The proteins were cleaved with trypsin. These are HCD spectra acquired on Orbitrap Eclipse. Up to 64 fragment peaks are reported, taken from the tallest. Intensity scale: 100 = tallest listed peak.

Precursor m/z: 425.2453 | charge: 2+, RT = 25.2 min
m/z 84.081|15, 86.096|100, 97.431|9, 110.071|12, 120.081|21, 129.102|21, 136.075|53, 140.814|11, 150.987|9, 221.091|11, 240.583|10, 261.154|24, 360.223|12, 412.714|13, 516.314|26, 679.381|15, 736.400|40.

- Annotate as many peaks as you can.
  y2 +NK = 261.154 | y3 +V = 360.223 | y5 +GV = 516.314 | y6 +Y = 679.381 | y7 +G = 736.400 | y1-H2O = 129.102 | internal GY = 221.091 | K-NH3 immonium = 84.081 | L/I immonium = 86.096 | Y immonium = 136.075

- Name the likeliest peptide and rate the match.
  LGYGVVNK
ID confidence: high, 99%

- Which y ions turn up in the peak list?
  y2, y3, y5, y6 and y7.